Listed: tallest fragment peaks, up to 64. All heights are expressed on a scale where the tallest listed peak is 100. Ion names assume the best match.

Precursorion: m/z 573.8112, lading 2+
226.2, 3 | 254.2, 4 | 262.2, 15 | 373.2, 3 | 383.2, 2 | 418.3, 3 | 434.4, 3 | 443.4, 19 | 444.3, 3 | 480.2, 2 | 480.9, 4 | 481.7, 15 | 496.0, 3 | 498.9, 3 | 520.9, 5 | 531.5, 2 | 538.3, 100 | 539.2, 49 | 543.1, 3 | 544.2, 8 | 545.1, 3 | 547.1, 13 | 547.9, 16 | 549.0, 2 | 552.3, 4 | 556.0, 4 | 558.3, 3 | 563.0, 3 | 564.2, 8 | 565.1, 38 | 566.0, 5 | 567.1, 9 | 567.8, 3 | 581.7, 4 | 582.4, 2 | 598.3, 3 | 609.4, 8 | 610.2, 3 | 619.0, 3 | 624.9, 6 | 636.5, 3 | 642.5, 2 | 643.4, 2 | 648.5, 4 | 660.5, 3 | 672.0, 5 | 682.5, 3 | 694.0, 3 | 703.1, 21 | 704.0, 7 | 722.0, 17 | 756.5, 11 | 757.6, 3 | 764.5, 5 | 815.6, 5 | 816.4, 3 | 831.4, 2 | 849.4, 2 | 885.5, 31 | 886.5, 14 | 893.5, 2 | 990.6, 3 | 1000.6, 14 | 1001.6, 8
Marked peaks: 226.2 [a(2)], 254.2 [b(2)], 262.2 [y(2)], 373.2 [y(3)-H2O], 383.2 [b(3)], 443.4 [b(7)(2+)], 538.3 [y(4)], 565.1 [prec-H2O(2+)], 609.4 [b(5)], 610.2 [b(5) 13C], 756.5 [b(6)], 757.6 [b(6) 13C], 764.5 [y(6)], 885.5 [b(7)], 886.5 [b(7) 13C], 893.5 [y(7)], 990.6 [y(8)], 1000.6 [b(8)], 1001.6 [b(8) 13C]
Match: RPELIFEDK, probability 0.99
Chemical formula: C52H83N13O16; Monoisotopic mass: 1145.6081 Da; Error: -0.2 ppm; Bonds covered: 7 of 8; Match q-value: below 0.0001; Stretches of unproven order: none

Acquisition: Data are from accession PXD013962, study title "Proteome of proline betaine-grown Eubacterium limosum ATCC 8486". Derived from Eubacterium limosum. Recorded for this sample: strain: ATCC 8486; material: cells; medium: defined medium with 50 mM proline betaine; treatment: growth substrate proline betaine. Proteolytic enzyme: trypsin. MS/MS acquired on Orbitrap Fusion. Low-resolution MS/MS; allow 0.5 m/z on fragment masses.